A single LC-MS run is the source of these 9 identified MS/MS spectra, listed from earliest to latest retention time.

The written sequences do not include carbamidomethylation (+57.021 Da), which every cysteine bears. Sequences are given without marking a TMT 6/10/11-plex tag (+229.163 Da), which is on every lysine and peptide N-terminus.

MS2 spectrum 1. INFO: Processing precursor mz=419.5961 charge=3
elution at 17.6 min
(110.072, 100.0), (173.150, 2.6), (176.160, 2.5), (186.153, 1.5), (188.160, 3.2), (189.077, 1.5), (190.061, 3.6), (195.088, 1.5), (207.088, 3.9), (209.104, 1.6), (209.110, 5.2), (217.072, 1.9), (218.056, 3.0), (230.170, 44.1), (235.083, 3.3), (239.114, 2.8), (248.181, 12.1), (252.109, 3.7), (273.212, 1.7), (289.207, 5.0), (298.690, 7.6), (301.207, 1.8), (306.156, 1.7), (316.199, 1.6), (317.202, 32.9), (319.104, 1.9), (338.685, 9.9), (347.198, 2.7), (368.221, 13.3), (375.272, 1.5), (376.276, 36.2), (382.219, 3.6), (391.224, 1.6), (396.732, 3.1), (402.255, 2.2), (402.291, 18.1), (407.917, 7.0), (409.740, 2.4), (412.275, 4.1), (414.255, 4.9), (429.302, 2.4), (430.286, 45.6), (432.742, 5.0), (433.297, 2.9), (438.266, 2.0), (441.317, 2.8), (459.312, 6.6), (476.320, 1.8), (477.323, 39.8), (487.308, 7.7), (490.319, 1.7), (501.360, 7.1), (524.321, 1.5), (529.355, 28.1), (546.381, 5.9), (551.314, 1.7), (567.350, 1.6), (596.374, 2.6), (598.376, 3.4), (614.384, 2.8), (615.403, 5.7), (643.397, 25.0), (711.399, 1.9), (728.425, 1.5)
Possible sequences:
  SIVNHTK (very strong)
Peak annotations: 110.072: imm H | 230.170: intact tag | 239.114: internal HT | 252.109: internal NH | 289.207: a1 | 298.690: y3-H2O^2+ | 317.202: b1 | 376.276: y1 | 382.219: b5-NH3^2+ | 402.291: a2 | 412.275: b2-H2O | 414.255: y5^2+ | 430.286: b2 | 432.742: b6-NH3^2+ | 459.312: y2-H2O | 477.323: y2 | 501.360: a3 | 529.355: b3 | 596.374: y3-H2O | 614.384: y3 | 615.403: a4 | 643.397: b4 | 711.399: y4-NH3 | 728.425: y4

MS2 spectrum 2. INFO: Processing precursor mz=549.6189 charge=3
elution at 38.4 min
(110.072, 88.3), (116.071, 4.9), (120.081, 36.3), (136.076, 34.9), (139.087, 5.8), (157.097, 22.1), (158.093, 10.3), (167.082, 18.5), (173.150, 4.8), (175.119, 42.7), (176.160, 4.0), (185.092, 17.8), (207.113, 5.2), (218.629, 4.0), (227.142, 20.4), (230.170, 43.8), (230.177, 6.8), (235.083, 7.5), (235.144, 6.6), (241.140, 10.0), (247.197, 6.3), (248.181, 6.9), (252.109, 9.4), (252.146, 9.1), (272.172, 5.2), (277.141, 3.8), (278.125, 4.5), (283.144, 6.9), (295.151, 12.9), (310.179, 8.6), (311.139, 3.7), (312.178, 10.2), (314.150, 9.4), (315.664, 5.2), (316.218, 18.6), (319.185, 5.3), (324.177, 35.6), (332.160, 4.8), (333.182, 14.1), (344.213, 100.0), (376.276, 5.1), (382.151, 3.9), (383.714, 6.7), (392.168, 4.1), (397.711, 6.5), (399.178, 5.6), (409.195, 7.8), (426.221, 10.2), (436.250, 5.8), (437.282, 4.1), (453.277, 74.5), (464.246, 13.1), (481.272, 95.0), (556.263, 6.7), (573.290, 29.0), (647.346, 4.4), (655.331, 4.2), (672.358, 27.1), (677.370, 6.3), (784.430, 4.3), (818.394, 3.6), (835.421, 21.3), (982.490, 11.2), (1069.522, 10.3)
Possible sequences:
  NHPSFYVFNHR (very strong)
Peak annotations: 110.072: imm H | 120.081: imm F | 136.076: imm Y | 157.097: internal PS-CO | 158.093: y1-NH3 | 167.082: internal PS-H2O | 175.119: y1 | 185.092: internal PS | 230.170: intact tag | 241.140: b2^2+ | 252.109: internal NH | 283.144: internal FY-CO | 295.151: y2-NH3 | 311.139: internal FY | 312.178: y2 | 314.150: internal PSF-H2O | 316.218: a1 | 324.177: b4-H2O^2+ | 332.160: internal PSF | 333.182: b4^2+ | 344.213: b1 | 397.711: b5-H2O^2+ | 399.178: internal FNH | 409.195: y3-NH3 | 426.221: y3 | 453.277: a2 | 464.246: b2-NH3 | 481.272: b2 | 556.263: y4-NH3 | 573.290: y4 | 647.346: b4-H2O | 655.331: y5-NH3 | 672.358: y5 | 818.394: y6-NH3 | 835.421: y6 | 982.490: y7 | 1069.522: y8

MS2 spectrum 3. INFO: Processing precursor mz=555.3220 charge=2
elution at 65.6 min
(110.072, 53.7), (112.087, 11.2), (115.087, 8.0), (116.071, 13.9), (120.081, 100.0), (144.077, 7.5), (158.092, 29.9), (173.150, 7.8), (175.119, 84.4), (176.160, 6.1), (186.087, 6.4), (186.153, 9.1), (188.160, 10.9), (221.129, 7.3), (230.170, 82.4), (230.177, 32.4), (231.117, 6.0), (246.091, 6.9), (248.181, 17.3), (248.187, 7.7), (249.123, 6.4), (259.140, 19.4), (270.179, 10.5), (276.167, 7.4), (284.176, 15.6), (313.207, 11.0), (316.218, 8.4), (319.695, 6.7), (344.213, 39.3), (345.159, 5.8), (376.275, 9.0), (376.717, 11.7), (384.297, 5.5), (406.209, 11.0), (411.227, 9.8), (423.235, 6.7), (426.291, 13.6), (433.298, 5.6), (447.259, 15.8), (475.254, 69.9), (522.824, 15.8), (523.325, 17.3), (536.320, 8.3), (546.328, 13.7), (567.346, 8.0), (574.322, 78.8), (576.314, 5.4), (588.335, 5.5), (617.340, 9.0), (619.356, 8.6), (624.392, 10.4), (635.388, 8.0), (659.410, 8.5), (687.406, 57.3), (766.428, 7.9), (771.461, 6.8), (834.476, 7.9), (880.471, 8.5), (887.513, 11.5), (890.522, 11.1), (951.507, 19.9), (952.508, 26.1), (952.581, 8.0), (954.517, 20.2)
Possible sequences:
  NMVLFTR (very strong)
Peak annotations: 112.087: imm R-NH3 | 120.081: imm F | 158.092: y1-NH3 | 175.119: y1 | 221.129: internal FT-CO | 230.170: intact tag | 231.117: internal MV | 249.123: internal FT | 259.140: y2-NH3 | 276.167: y2 | 316.218: a1 | 344.213: b1 | 406.209: y3-NH3 | 423.235: y3 | 447.259: a2 | 475.254: b2 | 536.320: y4 | 546.328: a3 | 574.322: b3 | 635.388: y5 | 659.410: a4 | 687.406: b4 | 766.428: y6 | 834.476: b5

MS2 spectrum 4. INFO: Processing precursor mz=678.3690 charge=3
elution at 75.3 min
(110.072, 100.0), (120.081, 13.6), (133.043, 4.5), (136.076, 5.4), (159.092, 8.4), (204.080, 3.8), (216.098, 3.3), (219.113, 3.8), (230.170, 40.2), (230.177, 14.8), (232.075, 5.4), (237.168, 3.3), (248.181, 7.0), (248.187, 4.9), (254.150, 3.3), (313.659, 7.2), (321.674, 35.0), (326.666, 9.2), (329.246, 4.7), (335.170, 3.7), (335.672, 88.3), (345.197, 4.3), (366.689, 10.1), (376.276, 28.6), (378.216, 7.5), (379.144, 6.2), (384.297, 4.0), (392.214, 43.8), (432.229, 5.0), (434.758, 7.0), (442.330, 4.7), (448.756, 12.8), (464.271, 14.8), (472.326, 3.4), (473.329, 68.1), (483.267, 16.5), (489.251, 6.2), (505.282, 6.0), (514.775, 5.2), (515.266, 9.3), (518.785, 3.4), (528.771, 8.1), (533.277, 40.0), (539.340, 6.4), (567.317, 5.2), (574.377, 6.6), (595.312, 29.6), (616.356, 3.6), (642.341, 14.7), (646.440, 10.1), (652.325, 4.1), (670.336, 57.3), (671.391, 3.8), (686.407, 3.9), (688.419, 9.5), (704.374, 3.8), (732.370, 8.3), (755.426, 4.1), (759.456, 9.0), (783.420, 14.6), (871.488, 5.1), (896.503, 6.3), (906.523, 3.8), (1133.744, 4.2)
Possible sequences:
  DSTHLICAFANTPK (very strong)
Peak annotations: 110.072: imm H | 120.081: imm F | 133.043: imm C(cam) | 204.080: internal CA-CO | 216.098: internal NT | 219.113: internal AF | 230.170: intact tag | 232.075: internal CA | 237.168: y2^2+ | 326.666: b4-H2O^2+ | 335.672: b4^2+ | 345.197: b1 | 376.276: y1 | 379.144: internal CAF | 392.214: b5^2+ | 432.229: b2 | 448.756: b6^2+ | 473.329: y2 | 505.282: a3 | 515.266: b3-H2O | 528.771: b7^2+ | 533.277: b3 | 574.377: y3 | 642.341: a4 | 652.325: b4-H2O | 670.336: b4 | 671.391: y4-NH3 | 688.419: y4 | 755.426: a5 | 759.456: y5 | 783.420: b5 | 896.503: b6 | 906.523: y6

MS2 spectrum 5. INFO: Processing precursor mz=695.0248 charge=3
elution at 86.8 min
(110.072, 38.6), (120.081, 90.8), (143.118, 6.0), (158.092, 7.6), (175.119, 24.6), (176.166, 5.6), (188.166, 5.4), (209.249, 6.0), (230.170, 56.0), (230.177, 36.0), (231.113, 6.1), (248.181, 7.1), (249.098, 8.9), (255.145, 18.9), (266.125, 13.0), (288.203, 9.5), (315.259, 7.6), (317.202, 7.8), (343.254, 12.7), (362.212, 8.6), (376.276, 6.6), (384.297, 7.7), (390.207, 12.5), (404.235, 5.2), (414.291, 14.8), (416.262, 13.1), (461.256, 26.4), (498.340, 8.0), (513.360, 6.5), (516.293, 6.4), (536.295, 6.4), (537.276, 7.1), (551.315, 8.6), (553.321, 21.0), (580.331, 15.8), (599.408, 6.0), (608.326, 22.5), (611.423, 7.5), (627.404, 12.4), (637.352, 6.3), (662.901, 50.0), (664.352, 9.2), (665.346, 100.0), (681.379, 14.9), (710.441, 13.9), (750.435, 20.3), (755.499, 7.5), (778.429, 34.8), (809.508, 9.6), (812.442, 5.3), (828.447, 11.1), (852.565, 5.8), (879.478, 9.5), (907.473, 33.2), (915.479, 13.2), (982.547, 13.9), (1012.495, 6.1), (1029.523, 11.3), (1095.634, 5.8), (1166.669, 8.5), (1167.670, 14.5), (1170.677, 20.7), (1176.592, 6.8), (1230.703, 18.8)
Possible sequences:
  SSGFGLEFNSFQHQLR (very strong)
Peak annotations: 110.072: imm H | 120.081: imm F | 158.092: y1-NH3 | 175.119: y1 | 230.170: intact tag | 266.125: internal QH | 288.203: y2 | 317.202: b1 | 404.235: b2 | 416.262: y3 | 461.256: b3 | 536.295: y4-NH3 | 553.321: y4 | 580.331: a4 | 608.326: b4 | 637.352: a5 | 664.352: y5-NH3 | 665.346: b5 | 681.379: y5 | 750.435: a6 | 778.429: b6 | 828.447: y6 | 879.478: a7 | 907.473: b7 | 915.479: y7 | 1012.495: y8-NH3 | 1029.523: y8 | 1176.592: y9

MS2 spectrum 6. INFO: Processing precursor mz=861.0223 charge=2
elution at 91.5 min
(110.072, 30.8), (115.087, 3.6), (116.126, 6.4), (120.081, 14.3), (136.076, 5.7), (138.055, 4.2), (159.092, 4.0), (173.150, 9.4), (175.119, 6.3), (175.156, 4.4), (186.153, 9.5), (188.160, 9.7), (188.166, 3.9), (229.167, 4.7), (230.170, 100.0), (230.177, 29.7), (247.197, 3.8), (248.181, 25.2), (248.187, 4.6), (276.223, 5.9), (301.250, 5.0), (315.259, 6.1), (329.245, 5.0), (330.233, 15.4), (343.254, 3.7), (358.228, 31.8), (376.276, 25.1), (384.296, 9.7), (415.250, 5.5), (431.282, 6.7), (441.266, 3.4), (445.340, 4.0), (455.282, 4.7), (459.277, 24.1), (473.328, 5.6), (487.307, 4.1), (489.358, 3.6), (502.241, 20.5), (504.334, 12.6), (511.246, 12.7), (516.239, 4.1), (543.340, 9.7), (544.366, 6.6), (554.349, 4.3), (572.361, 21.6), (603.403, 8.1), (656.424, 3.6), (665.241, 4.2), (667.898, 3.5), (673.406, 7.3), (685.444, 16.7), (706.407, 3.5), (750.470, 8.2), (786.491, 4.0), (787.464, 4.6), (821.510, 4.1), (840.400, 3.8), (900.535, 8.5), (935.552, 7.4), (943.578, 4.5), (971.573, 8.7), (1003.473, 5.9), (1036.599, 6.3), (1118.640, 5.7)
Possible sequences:
  QTLLTNAFVQK (very strong)
Peak annotations: 120.081: imm F | 230.170: intact tag | 330.233: a1 | 358.228: b1 | 376.276: y1 | 431.282: a2 | 441.266: b2-H2O | 459.277: b2 | 487.307: y2-NH3 | 504.334: y2 | 544.366: a3 | 554.349: b3-H2O | 572.361: b3 | 603.403: y3 | 673.406: y10-H2O^2+ | 685.444: b4 | 750.470: y4 | 786.491: b5 | 821.510: y5 | 900.535: b6 | 935.552: y6 | 943.578: a7 | 971.573: b7 | 1036.599: y7 | 1118.640: b8

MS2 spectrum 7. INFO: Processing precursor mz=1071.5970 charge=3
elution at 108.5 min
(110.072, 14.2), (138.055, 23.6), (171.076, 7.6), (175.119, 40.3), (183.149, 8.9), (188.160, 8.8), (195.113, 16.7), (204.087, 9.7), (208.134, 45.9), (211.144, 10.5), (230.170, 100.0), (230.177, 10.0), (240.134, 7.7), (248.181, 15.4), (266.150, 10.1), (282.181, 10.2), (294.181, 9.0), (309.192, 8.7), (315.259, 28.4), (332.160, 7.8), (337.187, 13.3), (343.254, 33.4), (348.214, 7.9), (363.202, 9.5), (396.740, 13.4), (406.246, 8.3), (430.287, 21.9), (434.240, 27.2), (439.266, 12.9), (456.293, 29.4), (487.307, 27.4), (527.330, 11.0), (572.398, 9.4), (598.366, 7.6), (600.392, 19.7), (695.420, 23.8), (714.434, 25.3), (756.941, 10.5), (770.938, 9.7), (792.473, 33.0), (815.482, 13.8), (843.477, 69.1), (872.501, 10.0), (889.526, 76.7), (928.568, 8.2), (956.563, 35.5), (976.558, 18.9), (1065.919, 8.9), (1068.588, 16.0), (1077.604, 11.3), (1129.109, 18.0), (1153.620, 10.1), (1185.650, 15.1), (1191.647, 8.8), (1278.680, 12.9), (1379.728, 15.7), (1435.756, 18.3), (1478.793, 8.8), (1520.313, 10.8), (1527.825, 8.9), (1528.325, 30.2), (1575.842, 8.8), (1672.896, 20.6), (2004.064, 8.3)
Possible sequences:
  LSGINEIPRPFSPPVTSNTSPPPAAPLAR (very strong)
Peak annotations: 175.119: y1 | 183.149: internal IP-CO | 195.113: internal PP | 211.144: internal IP | 230.170: intact tag | 240.134: internal PAA | 266.150: internal PPA | 282.181: internal APL | 294.181: internal PPV | 315.259: a1 | 332.160: internal PFS | 337.187: internal PPAA | 343.254: b1 | 348.214: y7^2+ | 363.202: internal PPPA | 396.740: y8^2+ | 430.287: b2 | 434.240: internal PPPAA | 439.266: y4-NH3 | 456.293: y4 | 487.307: b3 | 527.330: y5 | 572.398: a4 | 598.366: y6 | 600.392: b4 | 695.420: y7 | 714.434: b5 | 770.938: b12^2+ | 792.473: y8 | 815.482: a6 | 843.477: b6 | 872.501: y9-NH3 | 889.526: y9 | 928.568: a7 | 956.563: b7 | 976.558: y10 | 1065.919: precursor-NH3^3+ | 1068.588: b18^2+ | 1077.604: y11 | 1129.109: y22^2+ | 1153.620: b20-H2O^2+ | 1185.650: y23^2+ | 1191.647: y12 | 1278.680: y13 | 1379.728: y14 | 1435.756: y28^2+ | 1478.793: y15 | 1575.842: y16 | 1672.896: y17 | 2004.064: y20

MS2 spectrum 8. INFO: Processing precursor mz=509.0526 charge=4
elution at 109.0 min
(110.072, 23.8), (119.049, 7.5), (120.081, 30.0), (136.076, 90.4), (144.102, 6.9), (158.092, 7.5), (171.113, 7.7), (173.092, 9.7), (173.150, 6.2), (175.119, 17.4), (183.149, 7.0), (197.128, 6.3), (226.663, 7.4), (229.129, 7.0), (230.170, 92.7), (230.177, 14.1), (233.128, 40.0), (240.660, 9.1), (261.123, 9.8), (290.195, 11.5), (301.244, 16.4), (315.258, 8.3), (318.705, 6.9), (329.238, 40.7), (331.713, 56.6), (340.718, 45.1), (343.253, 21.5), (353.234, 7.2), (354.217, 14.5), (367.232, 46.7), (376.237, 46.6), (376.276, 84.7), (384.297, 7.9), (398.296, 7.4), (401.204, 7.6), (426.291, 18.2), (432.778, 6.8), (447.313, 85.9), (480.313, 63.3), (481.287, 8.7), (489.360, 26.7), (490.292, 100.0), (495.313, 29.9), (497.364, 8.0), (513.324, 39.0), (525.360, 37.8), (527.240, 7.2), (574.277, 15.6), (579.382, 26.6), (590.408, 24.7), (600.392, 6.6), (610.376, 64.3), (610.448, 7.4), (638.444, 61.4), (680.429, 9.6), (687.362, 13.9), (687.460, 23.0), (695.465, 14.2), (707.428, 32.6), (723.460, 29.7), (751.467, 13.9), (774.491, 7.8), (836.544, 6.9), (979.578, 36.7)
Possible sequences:
  LHVTALDYLAPYAK (very strong)
Peak annotations: 110.072: imm H | 136.076: imm Y | 173.092: internal TA | 230.170: intact tag | 233.128: internal PY-CO | 240.660: b2^2+ | 261.123: internal PY | 290.195: b3^2+ | 315.258: a1 | 331.713: b4-H2O^2+ | 340.718: b4^2+ | 343.253: b1 | 354.217: y4^2+ | 367.232: b5-H2O^2+ | 376.237: b5^2+ | 376.276: y1 | 401.204: internal TALD | 432.778: b6^2+ | 447.313: y2 | 480.313: b2 | 481.287: b7-H2O^2+ | 490.292: b7^2+ | 579.382: b3 | 610.376: y3 | 680.429: b4 | 707.428: y4 | 751.467: b5 | 979.578: b7

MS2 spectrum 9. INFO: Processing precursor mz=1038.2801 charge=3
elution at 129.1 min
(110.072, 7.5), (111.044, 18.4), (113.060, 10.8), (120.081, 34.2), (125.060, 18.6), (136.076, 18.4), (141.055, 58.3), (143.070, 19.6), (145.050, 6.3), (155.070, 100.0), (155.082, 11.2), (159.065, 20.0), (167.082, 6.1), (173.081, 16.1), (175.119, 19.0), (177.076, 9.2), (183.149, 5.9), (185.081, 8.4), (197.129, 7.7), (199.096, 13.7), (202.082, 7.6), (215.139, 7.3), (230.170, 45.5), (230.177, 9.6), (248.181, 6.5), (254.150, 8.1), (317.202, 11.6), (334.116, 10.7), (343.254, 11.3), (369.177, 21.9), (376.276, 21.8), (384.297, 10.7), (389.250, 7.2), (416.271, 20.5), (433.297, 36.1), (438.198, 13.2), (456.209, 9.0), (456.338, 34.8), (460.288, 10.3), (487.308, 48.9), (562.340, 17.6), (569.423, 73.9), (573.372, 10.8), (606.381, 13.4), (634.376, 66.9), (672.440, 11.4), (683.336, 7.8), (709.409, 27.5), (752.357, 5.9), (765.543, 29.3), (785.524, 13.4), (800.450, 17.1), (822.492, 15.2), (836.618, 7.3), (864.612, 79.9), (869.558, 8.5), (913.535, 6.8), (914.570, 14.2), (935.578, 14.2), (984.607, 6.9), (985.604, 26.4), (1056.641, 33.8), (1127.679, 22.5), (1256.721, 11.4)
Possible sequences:
  LLIPVVPGVDSLNSAMAASILLFEGK (strong)
Peak annotations: 120.081: imm F | 230.170: intact tag | 254.150: internal VPG | 343.254: b1 | 369.177: internal PGVD | 376.276: y1 | 416.271: y2-NH3 | 433.297: y2 | 456.209: internal PGVDS | 456.338: b2 | 562.340: y3 | 569.423: b3 | 709.409: y4 | 765.543: b5 | 822.492: y5 | 836.618: a6 | 864.612: b6 | 935.578: y6

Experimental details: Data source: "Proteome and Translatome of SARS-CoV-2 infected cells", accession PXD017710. The biological source of the sample is Homo sapiens. The protease here was trypsin. Fragmentation by HCD; spectra measured on Q Exactive HF.